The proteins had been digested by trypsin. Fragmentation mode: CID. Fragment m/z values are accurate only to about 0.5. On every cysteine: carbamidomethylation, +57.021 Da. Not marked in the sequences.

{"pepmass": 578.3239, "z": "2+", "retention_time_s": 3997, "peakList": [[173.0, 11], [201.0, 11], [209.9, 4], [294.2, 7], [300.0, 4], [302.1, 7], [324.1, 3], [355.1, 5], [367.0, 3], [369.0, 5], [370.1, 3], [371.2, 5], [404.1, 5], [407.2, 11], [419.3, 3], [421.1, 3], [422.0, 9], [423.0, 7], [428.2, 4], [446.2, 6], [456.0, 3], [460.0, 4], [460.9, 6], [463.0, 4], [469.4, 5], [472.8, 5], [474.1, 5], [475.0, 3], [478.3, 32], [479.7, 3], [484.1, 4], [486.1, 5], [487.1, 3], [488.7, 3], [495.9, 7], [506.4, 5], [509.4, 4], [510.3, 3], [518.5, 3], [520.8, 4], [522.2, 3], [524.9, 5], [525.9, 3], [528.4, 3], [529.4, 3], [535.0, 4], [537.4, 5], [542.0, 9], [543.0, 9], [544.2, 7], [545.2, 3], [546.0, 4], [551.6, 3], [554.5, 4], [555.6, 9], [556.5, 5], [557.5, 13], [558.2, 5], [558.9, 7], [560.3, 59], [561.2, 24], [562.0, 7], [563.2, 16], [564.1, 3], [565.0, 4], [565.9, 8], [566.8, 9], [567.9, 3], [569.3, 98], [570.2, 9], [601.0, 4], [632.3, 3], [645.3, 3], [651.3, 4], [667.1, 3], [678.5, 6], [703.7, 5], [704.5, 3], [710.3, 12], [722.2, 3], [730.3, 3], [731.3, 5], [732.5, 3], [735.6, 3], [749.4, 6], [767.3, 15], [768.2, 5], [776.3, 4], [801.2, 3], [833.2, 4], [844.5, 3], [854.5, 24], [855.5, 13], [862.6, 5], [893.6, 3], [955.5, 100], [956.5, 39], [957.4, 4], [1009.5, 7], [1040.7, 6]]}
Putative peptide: SITSGFGVLFK
Match confidence: almost certain
Modifications: none
Formula: C55H86N12O15
Calculated monoisotopic mass: 1154.6336 Da
Precursor mass error: -0.3 ppm
Explained intensity: 52%
Cleavages seen: 9 of 10
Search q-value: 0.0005
Observed mass: 1154.633 Da
Residues whose order the peaks leave open: S1-I2
Fragment matches:
m/z 294.2: y2
m/z 407.2: y3
m/z 506.4: y4
m/z 563.2: y5
m/z 710.3: y6
m/z 767.3: y7
m/z 854.5: y8
m/z 955.5: y9
m/z 478.3: y9++
m/z 201.0: b2
m/z 302.1: b3
m/z 446.2: b5
m/z 749.4: b8
m/z 1009.5: b10
m/z 371.2: b4-H2O
m/z 428.2: b5-H2O
m/z 632.3: b7-H2O
m/z 731.3: b8-H2O
m/z 844.5: b9-H2O
m/z 173.0: a2
m/z 569.3: p-H2O++
m/z 564.1: y5 isotope
m/z 732.5: b8-H2O isotope
m/z 768.2: y7 isotope
m/z 855.5: y8 isotope
m/z 956.5: y9 isotope